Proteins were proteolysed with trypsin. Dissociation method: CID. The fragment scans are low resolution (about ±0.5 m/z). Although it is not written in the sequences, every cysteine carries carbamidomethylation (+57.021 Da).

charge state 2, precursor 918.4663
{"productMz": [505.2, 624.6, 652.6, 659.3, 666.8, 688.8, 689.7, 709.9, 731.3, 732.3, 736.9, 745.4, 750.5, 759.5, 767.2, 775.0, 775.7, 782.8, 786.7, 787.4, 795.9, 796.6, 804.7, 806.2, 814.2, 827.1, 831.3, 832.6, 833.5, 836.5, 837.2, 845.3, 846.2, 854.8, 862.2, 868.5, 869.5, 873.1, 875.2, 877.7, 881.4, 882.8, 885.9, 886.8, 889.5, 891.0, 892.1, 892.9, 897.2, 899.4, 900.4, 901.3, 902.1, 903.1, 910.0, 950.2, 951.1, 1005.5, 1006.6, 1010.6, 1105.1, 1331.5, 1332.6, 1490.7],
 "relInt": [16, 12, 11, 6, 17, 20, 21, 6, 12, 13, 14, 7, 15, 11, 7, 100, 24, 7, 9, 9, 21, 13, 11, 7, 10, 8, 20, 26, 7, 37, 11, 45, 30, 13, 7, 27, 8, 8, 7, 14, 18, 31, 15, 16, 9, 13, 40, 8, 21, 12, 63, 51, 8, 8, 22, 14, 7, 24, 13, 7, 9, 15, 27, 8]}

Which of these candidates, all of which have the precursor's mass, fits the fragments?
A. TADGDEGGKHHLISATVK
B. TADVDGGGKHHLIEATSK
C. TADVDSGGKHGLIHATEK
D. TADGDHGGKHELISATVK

A, i.e. TADGDEGGKHHLISATVK. b and y ions with a match: 16 for A, 3 for B, 7 for C and 12 for D.

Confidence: 99%
Peak labels:
505.2: y5
731.3: y7
868.5: y8
1005.5: y9
624.6: y12++
688.8: y13++
775.0: y15++
832.6: y16++
831.3: b9
1331.5: b13
709.9: b14++
745.4: b15++
845.3: b17++
814.2: b9-NH3
950.2: b10-H2O
869.5: y8 isotope
951.1: b10-H2O isotope
1006.6: y9 isotope